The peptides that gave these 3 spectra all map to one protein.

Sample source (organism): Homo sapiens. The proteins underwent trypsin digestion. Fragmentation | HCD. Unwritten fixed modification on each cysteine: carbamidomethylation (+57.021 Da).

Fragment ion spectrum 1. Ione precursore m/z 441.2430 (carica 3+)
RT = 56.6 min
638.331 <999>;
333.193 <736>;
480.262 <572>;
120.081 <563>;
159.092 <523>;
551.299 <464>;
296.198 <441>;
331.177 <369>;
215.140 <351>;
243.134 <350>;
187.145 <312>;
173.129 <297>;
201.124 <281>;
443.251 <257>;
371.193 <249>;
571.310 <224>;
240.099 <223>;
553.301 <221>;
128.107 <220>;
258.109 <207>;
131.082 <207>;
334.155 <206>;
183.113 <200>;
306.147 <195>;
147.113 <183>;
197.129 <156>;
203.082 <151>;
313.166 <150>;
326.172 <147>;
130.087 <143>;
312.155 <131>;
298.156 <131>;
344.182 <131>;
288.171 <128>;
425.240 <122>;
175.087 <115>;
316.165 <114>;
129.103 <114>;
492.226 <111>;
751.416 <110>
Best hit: VTLEQISAFWK
Assignment confidence: near certain, 99%
Alternative assignments: -
Assigned peaks:
638.331 <999> y_5;
333.193 <736> y_2;
480.262 <572> y_3;
120.081 <563> imm. F;
159.092 <523> imm. W;
551.299 <464> y_4;
296.198 <441> b_3-H2O;
331.177 <369> unassigned;
215.140 <351> internal TL;
243.134 <350> internal LE;
187.145 <312> internal TL-CO;
173.129 <297> a_2;
201.124 <281> b_2;
443.251 <257> b_4;
371.193 <249> internal LEQ;
571.310 <224> b_5;
240.099 <223> internal EQ-H2O;
553.301 <221> b_5-H2O;
128.107 <220> unassigned;
258.109 <207> internal EQ;
131.082 <207> unassigned;
334.155 <206> internal FW;
183.113 <200> b_2-H2O;
306.147 <195> internal SAF;
147.113 <183> y_1;
197.129 <156> internal TL-H2O;
203.082 <151> unassigned;
313.166 <150> unassigned;
326.172 <147> internal TLE-H2O;
130.087 <143> y_1-NH3;
312.155 <131> unassigned;
298.156 <131> unassigned;
344.182 <131> internal TLE;
288.171 <128> unassigned;
425.240 <122> b_4-H2O;
175.087 <115> unassigned;
316.165 <114> y_2-NH3;
129.103 <114> y_1-H2O;
492.226 <111> internal SAFW;
751.416 <110> y_6

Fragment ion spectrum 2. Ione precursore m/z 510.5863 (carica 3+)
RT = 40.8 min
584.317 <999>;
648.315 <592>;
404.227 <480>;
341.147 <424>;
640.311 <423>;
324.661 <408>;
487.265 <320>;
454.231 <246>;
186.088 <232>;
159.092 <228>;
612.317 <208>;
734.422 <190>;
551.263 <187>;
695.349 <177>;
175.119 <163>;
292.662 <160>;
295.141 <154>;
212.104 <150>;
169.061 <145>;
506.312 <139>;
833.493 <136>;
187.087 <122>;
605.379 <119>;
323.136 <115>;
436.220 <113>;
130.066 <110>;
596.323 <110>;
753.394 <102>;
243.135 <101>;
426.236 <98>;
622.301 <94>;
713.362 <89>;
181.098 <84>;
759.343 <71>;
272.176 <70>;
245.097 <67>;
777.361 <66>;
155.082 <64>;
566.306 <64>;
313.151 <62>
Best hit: PGGELWIEPM(+15.99)GTAR
Assignment confidence: near certain, 99%
Alternative assignments: -
Assigned peaks:
584.317 <999> y_6-CH4SO;
648.315 <592> y_6;
404.227 <480> y_4;
341.147 <424> b_4;
640.311 <423> b_6;
324.661 <408> y_6++;
487.265 <320> y_5-CH4SO;
454.231 <246> b_5;
186.088 <232> unassigned;
159.092 <228> imm. W;
612.317 <208> a_6;
734.422 <190> unassigned;
551.263 <187> y_5;
695.349 <177> unassigned;
175.119 <163> y_1;
292.662 <160> y_6-CH4SO++;
295.141 <154> unassigned;
212.104 <150> b_3;
169.061 <145> unassigned;
506.312 <139> unassigned;
833.493 <136> unassigned;
187.087 <122> unassigned;
605.379 <119> unassigned;
323.136 <115> b_4-H2O;
436.220 <113> b_5-H2O;
130.066 <110> unassigned;
596.323 <110> unassigned;
753.394 <102> b_7;
243.135 <101> internal EL;
426.236 <98> a_5;
622.301 <94> b_6-H2O;
713.362 <89> y_7-CH4SO;
181.098 <84> unassigned;
759.343 <71> y_7-H2O;
272.176 <70> unassigned;
245.097 <67> internal PM(+15.99);
777.361 <66> y_7;
155.082 <64> b_2;
566.306 <64> unassigned;
313.151 <62> a_4

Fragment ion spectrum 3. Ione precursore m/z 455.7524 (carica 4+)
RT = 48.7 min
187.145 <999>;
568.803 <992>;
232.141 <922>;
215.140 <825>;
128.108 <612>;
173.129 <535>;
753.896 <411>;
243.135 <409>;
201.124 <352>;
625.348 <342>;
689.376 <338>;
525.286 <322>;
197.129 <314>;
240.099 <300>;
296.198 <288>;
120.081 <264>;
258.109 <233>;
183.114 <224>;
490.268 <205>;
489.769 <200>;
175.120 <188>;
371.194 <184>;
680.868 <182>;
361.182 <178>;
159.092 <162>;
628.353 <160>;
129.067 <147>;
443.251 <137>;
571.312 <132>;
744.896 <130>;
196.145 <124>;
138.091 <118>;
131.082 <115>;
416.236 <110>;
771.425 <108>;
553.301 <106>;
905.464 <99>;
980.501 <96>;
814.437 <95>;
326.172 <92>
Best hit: VTLEQISAFWKREGR
Assignment confidence: near certain, 99%
Alternative assignments: -
Assigned peaks:
187.145 <999> internal TL-CO;
568.803 <992> y_9++;
232.141 <922> y_2;
215.140 <825> internal TL;
128.108 <612> unassigned;
173.129 <535> a_2;
753.896 <411> y_12++;
243.135 <409> internal LE;
201.124 <352> b_2;
625.348 <342> y_10++;
689.376 <338> y_11++;
525.286 <322> y_8++;
197.129 <314> internal TL-H2O;
240.099 <300> internal EQ-H2O;
296.198 <288> b_3-H2O;
120.081 <264> imm. F;
258.109 <233> internal EQ;
183.114 <224> b_2-H2O;
490.268 <205> y_7++ isotope;
489.769 <200> y_7++;
175.120 <188> y_1;
371.194 <184> internal LEQ;
680.868 <182> y_11-NH3++;
361.182 <178> y_3;
159.092 <162> imm. W;
628.353 <160> y_5-NH3;
129.067 <147> unassigned;
443.251 <137> b_4;
571.312 <132> b_5;
744.896 <130> y_12-H2O++;
196.145 <124> unassigned;
138.091 <118> unassigned;
131.082 <115> unassigned;
416.236 <110> y_6++;
771.425 <108> b_7;
553.301 <106> b_5-H2O;
905.464 <99> unassigned;
980.501 <96> unassigned;
814.437 <95> y_6-NH3;
326.172 <92> unassigned

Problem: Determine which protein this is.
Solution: Transmembrane protein C16orf54 (C16orf54, Q6UWD8).

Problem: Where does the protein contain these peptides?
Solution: PGGELWIEPMGTAR (76-89), VTLEQISAFWK (205-215), VTLEQISAFWKREGR (205-219).

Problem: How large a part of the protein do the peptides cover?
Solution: Covered: 29 of 224 residues = 13%.